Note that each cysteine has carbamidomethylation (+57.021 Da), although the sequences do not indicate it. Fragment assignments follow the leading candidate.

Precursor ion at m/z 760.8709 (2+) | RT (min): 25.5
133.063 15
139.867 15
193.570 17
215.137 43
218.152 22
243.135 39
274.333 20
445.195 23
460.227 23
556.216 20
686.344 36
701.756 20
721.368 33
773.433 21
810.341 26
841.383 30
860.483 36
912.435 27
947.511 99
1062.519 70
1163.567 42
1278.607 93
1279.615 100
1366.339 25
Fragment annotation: 218.15: y2, 773.43: y7, 860.48: y8, 947.51: y9, 1163.57: y11, 1278.61: y12, 243.14: b2, 445.20: b4, 556.22: b5-18, 215.14: a2, 1279.62: y12 13C
Peptide: LEDSESSEAEIIAK
Probability correct: 99%
Mods: none
Elemental formula: C63H105N15O28
Precursor mass error: +1.2 ppm
Bond coverage: 7 of 13
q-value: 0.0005

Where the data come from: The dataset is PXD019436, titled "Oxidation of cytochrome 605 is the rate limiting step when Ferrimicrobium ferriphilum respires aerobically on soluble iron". Species of origin: Ferrimicrobium acidiphilum DSM 19497. Conditions of this sample: strain: DSM 19497; material: cells. Peptides were generated by digestion with trypsin. Instrument and fragmentation method: Orbitrap Fusion, HCD.